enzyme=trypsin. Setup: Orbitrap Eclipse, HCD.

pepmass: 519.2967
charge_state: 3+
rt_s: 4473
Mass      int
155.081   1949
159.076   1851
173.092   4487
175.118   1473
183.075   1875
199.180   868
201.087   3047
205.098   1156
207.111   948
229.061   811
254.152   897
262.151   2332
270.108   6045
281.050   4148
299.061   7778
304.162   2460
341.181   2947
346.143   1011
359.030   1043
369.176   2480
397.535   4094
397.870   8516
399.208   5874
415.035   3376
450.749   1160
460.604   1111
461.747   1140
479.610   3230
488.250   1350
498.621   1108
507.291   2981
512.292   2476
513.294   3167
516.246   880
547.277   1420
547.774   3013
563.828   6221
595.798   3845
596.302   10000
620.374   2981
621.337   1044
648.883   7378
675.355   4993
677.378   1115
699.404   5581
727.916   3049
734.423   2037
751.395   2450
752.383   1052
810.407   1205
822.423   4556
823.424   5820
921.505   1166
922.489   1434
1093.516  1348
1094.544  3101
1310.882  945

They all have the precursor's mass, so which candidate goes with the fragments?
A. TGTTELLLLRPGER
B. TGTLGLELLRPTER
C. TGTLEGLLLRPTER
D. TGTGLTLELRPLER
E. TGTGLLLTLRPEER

Answer: E, TGTGLLLTLRPEER.

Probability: 99%
Ion assignments: b2+ = 159.076; y1+ = 175.118; y2+ = 304.162; y7++ = 450.749; y8++ = 507.291; prec-H2O+++ = 513.294; y9++ = 563.828; y10++ = 620.374; y11++ = 648.883; y12++ = 699.404; y13++ = 727.916